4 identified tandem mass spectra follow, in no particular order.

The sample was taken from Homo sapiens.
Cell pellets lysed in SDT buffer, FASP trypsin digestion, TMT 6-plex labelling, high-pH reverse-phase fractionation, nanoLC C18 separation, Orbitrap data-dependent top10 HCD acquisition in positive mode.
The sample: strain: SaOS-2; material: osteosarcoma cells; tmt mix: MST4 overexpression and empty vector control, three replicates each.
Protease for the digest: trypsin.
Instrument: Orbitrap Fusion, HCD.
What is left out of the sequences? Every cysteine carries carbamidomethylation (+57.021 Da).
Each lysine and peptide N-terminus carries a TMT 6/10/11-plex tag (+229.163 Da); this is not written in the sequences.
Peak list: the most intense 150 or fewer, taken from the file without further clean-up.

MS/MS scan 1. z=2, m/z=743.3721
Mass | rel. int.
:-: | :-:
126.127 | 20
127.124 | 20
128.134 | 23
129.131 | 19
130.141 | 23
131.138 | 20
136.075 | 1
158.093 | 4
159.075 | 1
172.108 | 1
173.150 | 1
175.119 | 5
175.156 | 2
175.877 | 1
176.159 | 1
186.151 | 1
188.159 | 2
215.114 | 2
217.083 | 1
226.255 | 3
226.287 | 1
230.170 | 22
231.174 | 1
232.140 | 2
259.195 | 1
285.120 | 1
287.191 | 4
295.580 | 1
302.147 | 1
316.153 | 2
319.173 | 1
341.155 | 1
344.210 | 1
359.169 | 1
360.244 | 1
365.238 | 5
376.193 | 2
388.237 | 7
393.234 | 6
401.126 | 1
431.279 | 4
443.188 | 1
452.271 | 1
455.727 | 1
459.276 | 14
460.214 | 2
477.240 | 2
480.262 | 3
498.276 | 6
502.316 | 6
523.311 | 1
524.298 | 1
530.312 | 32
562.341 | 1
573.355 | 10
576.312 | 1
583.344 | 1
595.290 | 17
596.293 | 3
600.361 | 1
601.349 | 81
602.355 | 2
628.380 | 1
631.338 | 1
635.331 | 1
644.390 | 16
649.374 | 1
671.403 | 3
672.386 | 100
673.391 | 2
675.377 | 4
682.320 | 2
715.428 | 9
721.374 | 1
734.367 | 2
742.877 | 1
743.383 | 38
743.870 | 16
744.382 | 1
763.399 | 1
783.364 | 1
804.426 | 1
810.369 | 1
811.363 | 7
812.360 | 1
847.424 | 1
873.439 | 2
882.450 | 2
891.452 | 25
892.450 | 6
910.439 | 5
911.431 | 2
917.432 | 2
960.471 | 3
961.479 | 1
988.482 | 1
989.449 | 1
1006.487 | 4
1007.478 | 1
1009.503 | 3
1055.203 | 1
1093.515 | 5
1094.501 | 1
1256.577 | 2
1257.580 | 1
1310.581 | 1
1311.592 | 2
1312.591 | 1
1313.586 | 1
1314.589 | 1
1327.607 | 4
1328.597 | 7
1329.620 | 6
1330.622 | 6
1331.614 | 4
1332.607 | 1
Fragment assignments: {"126.13": "reporter", "127.12": "reporter", "128.13": "reporter", "129.13": "reporter", "130.14": "reporter", "131.14": "reporter", "136.08": "imm(Y)", "158.09": "y1-NH3", "175.12": "y1", "215.11": "y2-NH3", "230.17": "whole tag", "231.17": "whole tag 13C", "232.14": "y2", "302.15": "y3-NH3", "319.17": "y3", "359.17": "y4-NH3", "365.24": "a1", "376.19": "y4", "393.23": "b1", "452.27": "a2", "460.21": "y5-NH3", "477.24": "y5", "480.26": "b2", "576.31": "y6", "595.29": "b3", "596.29": "b3 13C", "675.38": "y7", "682.32": "b4", "734.37": "prec-H2O++", "804.43": "y8", "811.36": "b5", "812.36": "b5 13C", "873.44": "y9-H2O", "891.45": "y9", "892.45": "y9 13C", "910.44": "b6", "988.48": "y10-H2O", "989.45": "y10-NH3", "1006.49": "y10", "1009.50": "b7", "1093.52": "y11"}
Top hit: YSN[Deamidated]SEVVTGSGR - 0.99

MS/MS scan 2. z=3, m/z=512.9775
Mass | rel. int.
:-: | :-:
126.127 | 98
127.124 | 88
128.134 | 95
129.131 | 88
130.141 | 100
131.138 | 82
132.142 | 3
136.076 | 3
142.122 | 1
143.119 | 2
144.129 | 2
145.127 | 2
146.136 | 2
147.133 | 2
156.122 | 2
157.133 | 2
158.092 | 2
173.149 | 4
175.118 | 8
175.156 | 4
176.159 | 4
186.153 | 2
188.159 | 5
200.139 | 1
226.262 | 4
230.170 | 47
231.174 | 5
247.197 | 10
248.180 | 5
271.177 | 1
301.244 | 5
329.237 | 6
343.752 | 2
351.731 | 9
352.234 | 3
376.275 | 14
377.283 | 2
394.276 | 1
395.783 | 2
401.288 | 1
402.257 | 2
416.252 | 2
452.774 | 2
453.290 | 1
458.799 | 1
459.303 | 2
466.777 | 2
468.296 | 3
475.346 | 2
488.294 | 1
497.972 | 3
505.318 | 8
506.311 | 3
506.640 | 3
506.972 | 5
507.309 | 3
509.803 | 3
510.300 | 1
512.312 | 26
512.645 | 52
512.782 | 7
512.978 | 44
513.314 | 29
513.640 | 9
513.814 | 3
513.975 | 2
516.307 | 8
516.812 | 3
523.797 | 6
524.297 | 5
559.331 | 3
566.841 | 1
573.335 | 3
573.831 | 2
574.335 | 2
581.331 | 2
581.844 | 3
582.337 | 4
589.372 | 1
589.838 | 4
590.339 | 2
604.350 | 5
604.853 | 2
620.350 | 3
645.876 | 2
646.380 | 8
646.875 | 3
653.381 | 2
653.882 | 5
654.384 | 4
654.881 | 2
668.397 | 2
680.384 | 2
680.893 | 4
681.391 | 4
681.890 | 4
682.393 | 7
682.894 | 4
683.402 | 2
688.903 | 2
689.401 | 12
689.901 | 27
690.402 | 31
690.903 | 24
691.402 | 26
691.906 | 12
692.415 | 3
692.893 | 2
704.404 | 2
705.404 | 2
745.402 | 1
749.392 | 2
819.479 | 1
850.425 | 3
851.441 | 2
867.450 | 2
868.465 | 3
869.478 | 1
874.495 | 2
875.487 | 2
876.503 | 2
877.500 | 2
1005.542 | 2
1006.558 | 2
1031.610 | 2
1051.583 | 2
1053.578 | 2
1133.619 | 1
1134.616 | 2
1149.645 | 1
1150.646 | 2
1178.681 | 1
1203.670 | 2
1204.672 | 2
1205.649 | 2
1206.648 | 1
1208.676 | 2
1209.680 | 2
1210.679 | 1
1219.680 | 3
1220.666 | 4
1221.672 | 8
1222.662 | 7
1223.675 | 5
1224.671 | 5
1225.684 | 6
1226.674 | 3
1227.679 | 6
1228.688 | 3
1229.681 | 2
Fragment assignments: {"126.13": "reporter", "127.12": "reporter", "128.13": "reporter", "129.13": "reporter", "130.14": "reporter", "131.14": "reporter", "132.14": "reporter 13C", "230.17": "whole tag", "231.17": "whole tag 13C", "301.24": "a1", "329.24": "b1", "343.75": "b2++", "376.28": "y1", "394.28": "b3++", "458.80": "b4++", "459.30": "b4++ 13C", "488.29": "y2-NH3", "505.32": "y2", "506.64": "prec-H2O+++", "506.97": "prec-NH3+++", "507.31": "prec-NH3+++ 13C", "512.65": "prec+++", "512.98": "prec+++ 13C", "513.31": "prec+++ 13C2", "516.31": "b5++", "516.81": "b5++ 13C", "604.35": "y6++", "604.85": "y6++ 13C", "620.35": "y3", "749.39": "y4", "850.43": "y5", "1031.61": "b5"}
Top hit: VKTEDEK selected as M+1 - 0.90

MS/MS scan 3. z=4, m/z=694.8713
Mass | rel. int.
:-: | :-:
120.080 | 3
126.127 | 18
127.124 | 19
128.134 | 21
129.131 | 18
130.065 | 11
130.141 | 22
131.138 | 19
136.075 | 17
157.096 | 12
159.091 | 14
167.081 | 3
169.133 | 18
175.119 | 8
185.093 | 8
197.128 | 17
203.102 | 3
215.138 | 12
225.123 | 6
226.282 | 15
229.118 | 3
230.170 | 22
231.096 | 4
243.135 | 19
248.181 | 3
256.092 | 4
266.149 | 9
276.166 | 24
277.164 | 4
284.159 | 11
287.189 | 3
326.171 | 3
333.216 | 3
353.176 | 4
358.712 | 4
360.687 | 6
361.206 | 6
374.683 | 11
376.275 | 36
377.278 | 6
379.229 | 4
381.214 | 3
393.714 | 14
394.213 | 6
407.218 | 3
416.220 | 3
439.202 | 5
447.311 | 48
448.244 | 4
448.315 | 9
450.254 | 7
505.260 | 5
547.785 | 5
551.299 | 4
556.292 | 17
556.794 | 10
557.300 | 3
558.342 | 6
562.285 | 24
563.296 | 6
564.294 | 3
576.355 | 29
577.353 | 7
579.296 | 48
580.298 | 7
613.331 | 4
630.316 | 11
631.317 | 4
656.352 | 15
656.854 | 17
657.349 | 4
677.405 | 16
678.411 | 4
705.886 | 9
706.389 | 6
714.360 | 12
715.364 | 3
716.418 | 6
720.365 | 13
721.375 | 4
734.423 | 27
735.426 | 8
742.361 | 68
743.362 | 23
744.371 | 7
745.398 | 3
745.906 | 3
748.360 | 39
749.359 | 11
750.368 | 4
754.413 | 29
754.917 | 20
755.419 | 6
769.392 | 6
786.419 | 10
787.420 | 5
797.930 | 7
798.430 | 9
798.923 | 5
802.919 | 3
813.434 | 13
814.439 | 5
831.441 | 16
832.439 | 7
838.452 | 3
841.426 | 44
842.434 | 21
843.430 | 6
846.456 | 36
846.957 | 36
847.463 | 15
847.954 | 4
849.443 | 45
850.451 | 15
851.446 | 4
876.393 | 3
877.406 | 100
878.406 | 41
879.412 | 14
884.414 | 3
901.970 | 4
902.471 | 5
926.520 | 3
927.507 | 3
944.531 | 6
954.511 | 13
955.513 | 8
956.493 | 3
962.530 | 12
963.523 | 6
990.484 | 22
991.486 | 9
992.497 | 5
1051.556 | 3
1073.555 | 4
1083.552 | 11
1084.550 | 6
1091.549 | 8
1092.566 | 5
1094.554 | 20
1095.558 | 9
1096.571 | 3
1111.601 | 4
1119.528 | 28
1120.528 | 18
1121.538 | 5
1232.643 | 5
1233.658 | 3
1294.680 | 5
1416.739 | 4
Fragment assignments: {"126.13": "reporter", "127.12": "reporter", "128.13": "reporter", "129.13": "reporter", "130.14": "reporter", "131.14": "reporter", "136.08": "imm(Y)", "175.12": "y1", "230.17": "whole tag", "266.15": "internal SPV-H2O", "276.17": "y2", "284.16": "internal SPV", "287.19": "b1", "326.17": "internal PLD", "381.21": "internal PSPV", "393.71": "y6++", "394.21": "y6++ 13C", "450.25": "b2", "547.79": "y9-NH3++", "551.30": "a3", "556.29": "y9++", "556.79": "y9++ 13C", "557.30": "y9++ 13C2", "579.30": "b3", "580.30": "b3 13C", "630.32": "y5", "631.32": "y5 13C", "656.35": "y11++", "656.85": "y11++ 13C", "705.89": "y12++", "706.39": "y12++ 13C", "714.36": "a4", "715.36": "a4 13C", "742.36": "b4", "743.36": "b4 13C", "744.37": "b4 13C2", "745.91": "y13-NH3++", "754.41": "y13++", "754.92": "y13++ 13C", "755.42": "y13++ 13C2", "769.39": "y6-NH3", "786.42": "y6", "787.42": "y6 13C", "797.93": "y14++", "798.43": "y14++ 13C", "813.43": "a5", "814.44": "a5 13C", "841.43": "b5", "842.43": "b5 13C", "843.43": "b5 13C2", "846.46": "y15++", "846.96": "y15++ 13C", "847.46": "y15++ 13C2", "884.41": "y7-NH3", "901.97": "y16-H2O++", "902.47": "y16-NH3++", "926.52": "a6", "954.51": "b6", "955.51": "b6 13C", "1083.55": "b7", "1084.55": "b7 13C", "1094.55": "y9-NH3", "1095.56": "y9-NH3 13C", "1096.57": "y9-NH3 13C2", "1294.68": "y11-NH3"}
Top hit: GYEYVLEPSPVSLPLDRPQETR selected as M+2 - 0.99

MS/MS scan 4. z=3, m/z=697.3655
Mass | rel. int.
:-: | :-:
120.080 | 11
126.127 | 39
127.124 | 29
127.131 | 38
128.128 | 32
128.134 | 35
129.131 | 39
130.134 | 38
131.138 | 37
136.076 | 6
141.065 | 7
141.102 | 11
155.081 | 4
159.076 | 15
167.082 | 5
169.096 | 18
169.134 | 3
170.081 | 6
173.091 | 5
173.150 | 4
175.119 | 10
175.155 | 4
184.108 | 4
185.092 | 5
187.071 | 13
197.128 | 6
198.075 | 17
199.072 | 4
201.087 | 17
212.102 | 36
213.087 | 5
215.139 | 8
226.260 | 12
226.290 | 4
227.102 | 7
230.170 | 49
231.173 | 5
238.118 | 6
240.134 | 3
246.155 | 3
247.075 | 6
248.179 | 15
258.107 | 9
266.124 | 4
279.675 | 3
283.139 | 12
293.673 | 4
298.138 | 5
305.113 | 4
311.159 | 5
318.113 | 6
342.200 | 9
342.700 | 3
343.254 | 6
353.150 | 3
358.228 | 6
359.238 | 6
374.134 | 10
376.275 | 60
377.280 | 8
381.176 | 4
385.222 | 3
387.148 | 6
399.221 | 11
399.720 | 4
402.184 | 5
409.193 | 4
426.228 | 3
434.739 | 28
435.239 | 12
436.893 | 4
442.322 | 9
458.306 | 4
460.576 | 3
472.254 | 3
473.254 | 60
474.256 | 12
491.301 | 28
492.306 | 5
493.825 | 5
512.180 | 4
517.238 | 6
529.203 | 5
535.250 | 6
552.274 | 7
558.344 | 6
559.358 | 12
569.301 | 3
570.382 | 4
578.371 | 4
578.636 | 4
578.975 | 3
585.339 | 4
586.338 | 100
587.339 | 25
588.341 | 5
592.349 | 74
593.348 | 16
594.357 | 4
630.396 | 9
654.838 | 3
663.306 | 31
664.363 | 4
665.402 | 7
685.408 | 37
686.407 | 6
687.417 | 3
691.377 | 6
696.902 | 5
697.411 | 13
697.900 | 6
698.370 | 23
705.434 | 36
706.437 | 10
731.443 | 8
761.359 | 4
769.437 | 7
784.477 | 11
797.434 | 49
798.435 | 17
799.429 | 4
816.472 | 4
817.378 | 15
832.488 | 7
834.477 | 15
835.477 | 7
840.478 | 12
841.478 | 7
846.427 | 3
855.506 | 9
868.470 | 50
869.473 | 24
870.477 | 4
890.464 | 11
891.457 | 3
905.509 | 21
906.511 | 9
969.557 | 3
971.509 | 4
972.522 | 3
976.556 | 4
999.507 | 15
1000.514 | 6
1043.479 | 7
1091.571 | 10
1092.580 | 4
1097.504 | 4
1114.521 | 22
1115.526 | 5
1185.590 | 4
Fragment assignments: {"126.13": "reporter", "127.12": "reporter", "127.13": "reporter", "128.13": "reporter", "128.13": "reporter", "129.13": "reporter", "130.13": "reporter", "131.14": "reporter", "159.08": "internal N[Deamidated]A-CO", "173.09": "internal AE-CO", "184.11": "internal PN-CO", "187.07": "internal N[Deamidated]A", "197.13": "internal IT-H2O", "201.09": "internal AE", "212.10": "internal PN", "215.14": "internal IT", "230.17": "whole tag", "231.17": "whole tag 13C", "246.16": "y2++", "247.08": "internal MN[Deamidated]", "258.11": "internal N[Deamidated]AA", "283.14": "internal PNA", "318.11": "internal AMN[Deamidated]", "358.23": "b1", "376.28": "y1", "377.28": "y1 13C", "387.15": "internal N[Deamidated]AAE", "473.25": "b2", "474.26": "b2 13C", "491.30": "y2", "492.31": "y2 13C", "529.20": "internal PNAMN[Deamidated]", "558.34": "a3", "586.34": "b3", "587.34": "b3 13C", "588.34": "b3 13C2", "592.35": "y3", "593.35": "y3 13C", "687.42": "y4-H2O", "705.43": "y4", "706.44": "y4 13C", "769.44": "a5", "797.43": "b5", "798.44": "b5 13C", "834.48": "y5", "835.48": "y5 13C", "840.48": "a6", "841.48": "a6 13C", "868.47": "b6", "869.47": "b6 13C", "870.48": "b6 13C2", "905.51": "y6", "906.51": "y6 13C", "971.51": "a7", "976.56": "y7", "999.51": "b7", "1000.51": "b7 13C", "1091.57": "y8", "1092.58": "y8 13C", "1097.50": "b8-NH3"}
Top hit: QDLPNAMN[Deamidated]AAEITDK - 0.99